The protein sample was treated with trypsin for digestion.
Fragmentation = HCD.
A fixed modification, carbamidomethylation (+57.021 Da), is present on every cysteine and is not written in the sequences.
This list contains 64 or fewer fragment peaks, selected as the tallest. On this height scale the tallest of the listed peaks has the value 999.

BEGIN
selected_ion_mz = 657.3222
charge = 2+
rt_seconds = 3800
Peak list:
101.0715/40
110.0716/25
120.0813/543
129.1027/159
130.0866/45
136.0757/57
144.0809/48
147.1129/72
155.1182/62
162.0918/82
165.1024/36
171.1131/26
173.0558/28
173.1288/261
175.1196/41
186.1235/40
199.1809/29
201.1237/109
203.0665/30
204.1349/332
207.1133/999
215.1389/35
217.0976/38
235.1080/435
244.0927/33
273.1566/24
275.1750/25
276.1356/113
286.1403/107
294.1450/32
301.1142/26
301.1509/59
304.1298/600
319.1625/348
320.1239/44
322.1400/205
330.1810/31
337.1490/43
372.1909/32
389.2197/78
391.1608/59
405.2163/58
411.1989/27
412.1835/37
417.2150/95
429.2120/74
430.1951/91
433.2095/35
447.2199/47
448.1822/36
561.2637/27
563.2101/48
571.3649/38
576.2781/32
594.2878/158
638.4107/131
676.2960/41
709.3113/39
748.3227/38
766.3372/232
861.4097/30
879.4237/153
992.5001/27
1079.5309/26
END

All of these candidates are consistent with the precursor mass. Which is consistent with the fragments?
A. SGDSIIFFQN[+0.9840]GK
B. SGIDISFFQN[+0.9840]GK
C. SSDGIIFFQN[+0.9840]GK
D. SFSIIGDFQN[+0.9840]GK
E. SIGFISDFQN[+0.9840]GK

Pick D, SFSIIGDFQN[+0.9840]GK.

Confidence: 99%
Assigned peaks: 101.0715 immonium Q, 120.0813 immonium F, 129.1027 y1-18, 130.0866 y1-17, 147.1129 y1, 171.1131 internal-IG, 173.0558 internal-GD, 173.1288 internal-SI-28, 186.1235 y2-18, 201.1237 internal-SI, 204.1349 y2, 207.1133 a2, 217.0976 b2-18, 235.1080 b2, 244.0927 internal-QN[+0.9840], 276.1356 internal-FQ, 286.1403 internal-IGD, 294.1450 a3, 301.1142 internal-QN[+0.9840]G, 301.1509 y3-18, 304.1298 b3-18, 319.1625 y3, 320.1239 internal-GDF, 322.1400 b3, 391.1608 internal-DFQ, 417.2150 b4-18, 429.2120 y4-18, 430.1951 y4-17, 433.2095 internal-IGDF, 447.2199 y4, 448.1822 internal-GDFQ, 594.2878 y5, 709.3113 y6, 748.3227 y7-18, 766.3372 y7, 861.4097 y8-18, 879.4237 y8, 992.5001 y9, 1079.5309 y10